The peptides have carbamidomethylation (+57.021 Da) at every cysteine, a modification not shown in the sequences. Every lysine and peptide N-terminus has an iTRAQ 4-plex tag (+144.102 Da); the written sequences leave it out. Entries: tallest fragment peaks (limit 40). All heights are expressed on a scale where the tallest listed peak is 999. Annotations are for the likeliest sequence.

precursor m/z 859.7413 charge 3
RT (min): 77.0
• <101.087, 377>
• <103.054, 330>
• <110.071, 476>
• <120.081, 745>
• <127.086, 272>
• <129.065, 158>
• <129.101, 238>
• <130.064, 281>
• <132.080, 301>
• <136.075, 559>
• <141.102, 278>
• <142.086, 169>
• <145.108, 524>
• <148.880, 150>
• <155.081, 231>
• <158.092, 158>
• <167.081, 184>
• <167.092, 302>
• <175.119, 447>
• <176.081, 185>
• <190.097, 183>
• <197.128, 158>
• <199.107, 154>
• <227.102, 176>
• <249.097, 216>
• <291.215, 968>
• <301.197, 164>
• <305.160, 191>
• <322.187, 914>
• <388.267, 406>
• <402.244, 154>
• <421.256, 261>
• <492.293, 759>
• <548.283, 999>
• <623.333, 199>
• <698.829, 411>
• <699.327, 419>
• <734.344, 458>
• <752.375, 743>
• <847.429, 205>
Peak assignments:
| m/z | ion |
|---|---|
| 175.119 | y1 |
| 322.187 | y2 |
| 548.283 | y4 |
| 734.344 | y6 |
| 847.429 | y7 |
| 698.829 | y12++ |
| 421.256 | b2 |
| 492.293 | b3 |
| 623.333 | b4 |
| 752.375 | b5 |
| 158.092 | y1-NH3 |
| 305.160 | y2-NH3 |
| 127.086 | int(PG-CO) |
| 155.081 | int(PG) |
| 199.107 | int(EP-CO) |
| 227.102 | int(EP) |
| 110.071 | imm. H |
| 120.081 | imm. F |
| 136.075 | imm. Y |
| 145.108 | whole tag |
| 699.327 | y12++ 13C |
ID: IYAMEISDNPGEHELGEPEFR (99%)
Modified residues: only the fixed ones
Precursor mass error: +1.8 ppm
Share of listed intensity explained: 64%
Taxon: Homo sapiens
Order not shown by the fragments: I1-Y2, I6-N9, P10-E14, G16-E17, P18-E19

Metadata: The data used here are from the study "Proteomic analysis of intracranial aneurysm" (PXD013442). The sample is from Homo sapiens. The sample: material: brain vessel tissue; groups in itraq mix: control and three intracranial aneurysm subgroups (pooled). The enzyme used for digestion was trypsin. The spectra come from LTQ Orbitrap, and fragmentation was by HCD.